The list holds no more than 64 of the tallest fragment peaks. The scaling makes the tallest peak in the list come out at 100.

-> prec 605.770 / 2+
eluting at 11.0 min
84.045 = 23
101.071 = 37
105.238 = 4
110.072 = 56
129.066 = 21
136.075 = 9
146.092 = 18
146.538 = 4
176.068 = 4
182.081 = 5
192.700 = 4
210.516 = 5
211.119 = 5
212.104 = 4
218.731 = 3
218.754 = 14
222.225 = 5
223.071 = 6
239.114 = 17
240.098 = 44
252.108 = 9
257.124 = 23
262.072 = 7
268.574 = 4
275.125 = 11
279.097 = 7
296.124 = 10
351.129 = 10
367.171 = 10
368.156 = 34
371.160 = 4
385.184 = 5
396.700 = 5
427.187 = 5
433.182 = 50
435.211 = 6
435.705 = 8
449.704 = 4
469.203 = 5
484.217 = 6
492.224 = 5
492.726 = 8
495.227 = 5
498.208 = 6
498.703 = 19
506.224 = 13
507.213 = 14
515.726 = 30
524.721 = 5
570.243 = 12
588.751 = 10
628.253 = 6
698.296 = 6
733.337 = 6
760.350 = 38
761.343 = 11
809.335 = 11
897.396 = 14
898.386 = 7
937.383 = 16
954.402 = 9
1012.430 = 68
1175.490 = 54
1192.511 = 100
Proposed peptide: QQQQQHHNY
Chance of being right: 99%
Not ruled out: none found
Molecular formula: C50H71N19O17 | Share of listed intensity explained: 56% | Source protein: Myocardin-related transcription factor A (MRTFA, Q969V6) | Position in protein: 277-285 | Observed mass: 1209.525 Da | Stretches of unproven order: none
Annotated peaks:
84.045 = 23 (Q-NH3 immonium)
101.071 = 37 (a1)
105.238 = 4 (?)
110.072 = 56 (H immonium)
129.066 = 21 (?)
136.075 = 9 (Y immonium)
146.092 = 18 (?)
146.538 = 4 (?)
176.068 = 4 (?)
182.081 = 5 (y1)
192.700 = 4 (?)
210.516 = 5 (?)
211.119 = 5 (?)
212.104 = 4 (?)
218.731 = 3 (?)
218.754 = 14 (?)
222.225 = 5 (?)
223.071 = 6 (?)
239.114 = 17 (b2-H2O)
240.098 = 44 (b2-NH3)
252.108 = 9 (int HN)
257.124 = 23 (b2)
262.072 = 7 (?)
268.574 = 4 (?)
275.125 = 11 (int HH)
279.097 = 7 (y2-NH3)
296.124 = 10 (y2)
351.129 = 10 (?)
367.171 = 10 (b3-H2O)
368.156 = 34 (b3-NH3)
371.160 = 4 (?)
385.184 = 5 (b3)
396.700 = 5 (?)
427.187 = 5 (?)
433.182 = 50 (y3)
435.211 = 6 (?)
435.705 = 8 (?)
449.704 = 4 (b7-NH3++)
469.203 = 5 (y7-NH3++)
484.217 = 6 (?)
492.224 = 5 (?)
492.726 = 8 (?)
495.227 = 5 (b4-H2O)
498.208 = 6 (?)
498.703 = 19 (?)
506.224 = 13 (b8-H2O++)
507.213 = 14 (?)
515.726 = 30 (?)
524.721 = 5 (?)
570.243 = 12 (y4)
588.751 = 10 (?)
628.253 = 6 (?)
698.296 = 6 (y5)
733.337 = 6 (?)
760.350 = 38 (b6-H2O)
761.343 = 11 (?)
809.335 = 11 (y6-NH3)
897.396 = 14 (b7-H2O)
898.386 = 7 (b7-NH3)
937.383 = 16 (y7-NH3)
954.402 = 9 (?)
1012.430 = 68 (b8-NH3)
1175.490 = 54 (?)
1192.511 = 100 (?)

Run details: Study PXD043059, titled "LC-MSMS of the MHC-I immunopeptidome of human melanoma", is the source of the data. Species of origin: Homo sapiens. Sample conditions: extract: MHC class I immunoprecipitated peptides. A protease was not used on the sample before the peptides were measured. Acquired on orbitrap.